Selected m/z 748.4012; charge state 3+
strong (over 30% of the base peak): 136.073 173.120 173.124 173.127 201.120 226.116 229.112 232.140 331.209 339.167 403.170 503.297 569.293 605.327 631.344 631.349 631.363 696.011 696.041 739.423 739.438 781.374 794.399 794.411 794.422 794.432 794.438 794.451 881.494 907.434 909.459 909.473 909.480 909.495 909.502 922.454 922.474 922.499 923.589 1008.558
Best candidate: VDARPLEGAVEALQYQATVGR [fairly confident]
Mods: none
Formula: C97H159N29O32
Error: +5.0 ppm
Source protein: Enoyl reductase (ER) domain-containing protein (CHLRE_11g476550v5, A8J6Y3)
Residues: 319-339
Protein's organism: Chlamydomonas reinhardtii
Observed mass: 2242.182 Da
Residues the ladder does not order: V1-A9, A12-L13, A17-T18, G20-R21
Fragment ions: {"794.411": "y7", "631.349": "y6", "909.480": "b9", "922.474": "y8", "1008.558": "b10", "136.073": "immonium Y", "232.140": "y2", "331.209": "y3", "503.297": "y5", "569.293": "b11++"}

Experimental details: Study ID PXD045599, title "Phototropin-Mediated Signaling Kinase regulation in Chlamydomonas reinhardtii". Sample organism: Chlamydomonas reinhardtii. Protease used: trypsin. The mass spectrometer was TripleTOF 5600.